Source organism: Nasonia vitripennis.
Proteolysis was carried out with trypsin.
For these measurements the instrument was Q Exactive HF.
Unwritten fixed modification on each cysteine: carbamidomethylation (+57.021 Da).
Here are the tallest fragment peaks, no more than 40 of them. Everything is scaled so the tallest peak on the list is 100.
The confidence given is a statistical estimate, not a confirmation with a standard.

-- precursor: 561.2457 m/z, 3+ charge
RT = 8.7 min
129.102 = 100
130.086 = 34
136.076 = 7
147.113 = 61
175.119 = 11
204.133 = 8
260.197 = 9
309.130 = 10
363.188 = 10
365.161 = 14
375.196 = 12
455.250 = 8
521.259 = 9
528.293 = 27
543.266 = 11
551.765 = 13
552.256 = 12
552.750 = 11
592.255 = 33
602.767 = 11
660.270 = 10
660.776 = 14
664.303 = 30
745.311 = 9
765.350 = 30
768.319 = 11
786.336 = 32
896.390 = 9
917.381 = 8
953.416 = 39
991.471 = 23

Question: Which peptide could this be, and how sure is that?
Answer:
1. YRQSETMGHNDSEK [almost certain]

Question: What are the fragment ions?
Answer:
147.113	y1
363.188	y3
592.255	y5
365.161	y6++
786.336	y7
917.381	y8
664.303	b5
765.350	b6
896.390	b7
953.416	b8
602.767	b10++
660.270	b11++
768.319	b13++
129.102	y1-H2O
130.086	y1-NH3
309.130	int(GHN)
136.076	immonium Y
660.776	b11++ iso1

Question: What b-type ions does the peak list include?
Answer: b5, b6, b7, b8, b10, b11 and b13.

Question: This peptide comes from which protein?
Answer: GB1/RHD3-type G domain-containing protein (100123659, A0A7M7QWV9), residues 84 to 97.